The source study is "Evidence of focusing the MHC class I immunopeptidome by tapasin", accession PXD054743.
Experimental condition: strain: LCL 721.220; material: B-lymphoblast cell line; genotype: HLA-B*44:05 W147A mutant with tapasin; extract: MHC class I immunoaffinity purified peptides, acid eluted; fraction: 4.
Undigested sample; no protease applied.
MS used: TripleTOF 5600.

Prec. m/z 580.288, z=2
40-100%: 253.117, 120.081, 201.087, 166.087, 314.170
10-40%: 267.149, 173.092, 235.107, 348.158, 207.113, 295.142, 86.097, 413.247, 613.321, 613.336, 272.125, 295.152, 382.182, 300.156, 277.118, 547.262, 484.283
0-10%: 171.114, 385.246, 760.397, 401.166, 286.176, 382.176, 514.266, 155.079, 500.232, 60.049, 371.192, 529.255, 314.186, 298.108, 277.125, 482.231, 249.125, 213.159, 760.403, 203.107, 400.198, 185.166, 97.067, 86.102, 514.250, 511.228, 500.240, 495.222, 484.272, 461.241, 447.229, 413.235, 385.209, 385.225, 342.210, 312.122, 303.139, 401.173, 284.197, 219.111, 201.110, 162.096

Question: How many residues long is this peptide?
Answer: It has 10 residues.

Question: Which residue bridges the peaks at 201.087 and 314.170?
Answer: Observed difference: 113.083. Matching residue: leucine or isoleucine (L/I). Residue mass: 113.084.

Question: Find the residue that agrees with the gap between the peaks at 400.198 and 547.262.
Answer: A residue mass of 147.068, that of phenylalanine (F), matches the observed gap of 147.064.

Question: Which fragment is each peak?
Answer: {"y1": 166.09, "y2": 253.12, "y3": 400.20, "y4": 547.26, "b2": 201.09, "b3": 314.17, "b4": 413.24, "b5": 484.27, "b6": 613.32, "b7": 760.40, "y2-H2O": 235.11, "y3-H2O": 382.18, "y4-H2O": 529.26, "a2": 173.09, "a3": 286.18, "a4": 385.25, "int(VA)": 171.11, "int(IV-CO)": 185.17, "int(IV)": 213.16, "int(EF-CO)": 249.13, "int(FF-CO)": 267.15, "int(EF)": 277.12, "int(IVA)": 284.20, "int(FF)": 295.14, "int(VAE)": 300.16, "int(AEF)": 348.16, "int(VAEF)": 447.23, "int(AEFF)": 495.22, "imm(L/I)": 86.10, "imm(F)": 120.08}

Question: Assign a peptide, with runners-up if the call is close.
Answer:
1) AEIVAEFFSF (confident, 99%)

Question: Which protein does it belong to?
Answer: Mitotic spindle assembly checkpoint protein MAD2A (MAD2L1, Q13257), residues 17 to 26.

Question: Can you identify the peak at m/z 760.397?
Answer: Identity of m/z 760.397: b7 - the first 7 residues (AEIVAEF), charge 1+.

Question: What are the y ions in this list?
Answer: y1, y2, y3 and y4.